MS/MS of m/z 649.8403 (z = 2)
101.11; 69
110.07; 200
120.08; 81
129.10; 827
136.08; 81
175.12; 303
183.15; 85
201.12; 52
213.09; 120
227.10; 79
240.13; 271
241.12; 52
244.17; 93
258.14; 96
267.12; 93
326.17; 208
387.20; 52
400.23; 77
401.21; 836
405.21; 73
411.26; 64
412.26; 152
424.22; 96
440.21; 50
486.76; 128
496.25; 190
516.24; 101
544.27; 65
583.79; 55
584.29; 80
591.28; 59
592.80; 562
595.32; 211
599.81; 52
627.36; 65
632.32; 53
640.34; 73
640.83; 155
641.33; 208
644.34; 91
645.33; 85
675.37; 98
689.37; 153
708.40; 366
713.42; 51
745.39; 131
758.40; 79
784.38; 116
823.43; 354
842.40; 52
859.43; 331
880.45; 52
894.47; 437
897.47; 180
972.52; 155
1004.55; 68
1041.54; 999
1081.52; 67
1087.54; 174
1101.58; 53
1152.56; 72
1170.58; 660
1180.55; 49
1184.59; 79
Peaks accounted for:
175.12 → y1
496.25 → y4
595.32 → y5
708.40 → y6
823.43 → y7
894.47 → y8
1041.54 → y9
1170.58 → y10
258.14 → b2
405.21 → b3
591.28 → b5
1152.56 → y10-H2O
240.13 → b2-H2O
241.12 → b2-NH3
387.20 → b3-H2O
101.11 → a1
640.83 → precursor-H2O(2+)
641.33 → precursor-NH3(2+)
120.08 → imm. F
136.08 → imm. Y
Peptide call: KEFADLVSYAR
Confidence in the match: secure, 99%
Modified residues: none; Formula: C59H91N15O18; Error: -0.5 ppm; Matched intensity: 43%; Observed mass: 1297.666 Da; Order not fixed by the main ion series: S8-A10
Another precursor seems to contribute: VPEITMQVPAGR, 2+, precursor 649.35. Ions: b3 326.17, y4 400.23, y6 627.36, y7 758.40, y10 1101.58

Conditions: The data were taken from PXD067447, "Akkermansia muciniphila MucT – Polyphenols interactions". This one is from Akkermansia muciniphila ATCC BAA-835. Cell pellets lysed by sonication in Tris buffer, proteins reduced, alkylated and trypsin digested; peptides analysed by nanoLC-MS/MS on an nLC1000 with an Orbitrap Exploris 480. Sample conditions: strain: MucT (ATCC BAA-835); material: cells; medium: basal medium; treatment: vehicle control; time: 21 h. Proteins were cut into peptides with trypsin. The instrument in this experiment was Orbitrap Exploris 480; ions were fragmented by HCD.